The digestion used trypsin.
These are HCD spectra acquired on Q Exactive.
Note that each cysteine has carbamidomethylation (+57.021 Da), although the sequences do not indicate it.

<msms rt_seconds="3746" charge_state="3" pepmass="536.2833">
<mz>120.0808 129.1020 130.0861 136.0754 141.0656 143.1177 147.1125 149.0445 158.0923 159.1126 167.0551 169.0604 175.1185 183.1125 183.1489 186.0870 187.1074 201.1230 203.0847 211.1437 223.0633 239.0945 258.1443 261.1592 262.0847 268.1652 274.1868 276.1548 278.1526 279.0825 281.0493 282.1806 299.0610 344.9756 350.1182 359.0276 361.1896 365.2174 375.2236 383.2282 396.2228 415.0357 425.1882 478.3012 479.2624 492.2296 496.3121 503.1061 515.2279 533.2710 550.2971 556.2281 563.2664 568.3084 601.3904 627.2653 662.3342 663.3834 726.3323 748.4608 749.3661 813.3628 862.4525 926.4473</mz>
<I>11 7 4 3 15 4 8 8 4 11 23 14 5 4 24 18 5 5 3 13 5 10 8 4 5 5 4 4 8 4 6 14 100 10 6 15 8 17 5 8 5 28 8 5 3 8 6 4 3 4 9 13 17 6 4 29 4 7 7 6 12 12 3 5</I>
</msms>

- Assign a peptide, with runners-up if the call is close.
  ANPIATILSVAMM(ox)MK 0.90; else ANPIATILSVAMMM(ox)K 0.05

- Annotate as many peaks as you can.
  147.1125 y(1)+, 278.1526 y(2)+, 425.1882 y(3)+, 556.2281 y(4)+, 627.2653 y(5)+, 726.3323 y(6)+, 813.3628 y(7)+, 926.4473 y(8)+, 186.0870 b(2)+, 396.2228 b(4)+, 568.3084 b(6)+, 129.1020 y(1)-H2O+, 130.0861 y(1)-NH3+, 361.1896 y(3)-CH4SO+, 492.2296 y(4)-CH4SO+, 563.2664 y(5)-CH4SO+, 662.3342 y(6)-CH4SO+, 749.3661 y(7)-CH4SO+, 862.4525 y(8)-CH4SO+, 169.0604 b(2)-NH3+, 550.2971 b(6)-H2O+, 663.3834 b(7)-H2O+, 158.0923 a(2)+, 258.1443 internal SVA, 282.1806 internal PIA, 350.1182 internal AMM(ox), 383.2282 internal PIAT, 496.3121 internal PIATI

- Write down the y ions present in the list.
  y1, y2, y3, y4, y5, y6, y7 and y8.

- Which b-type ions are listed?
  b2, b4 and b6.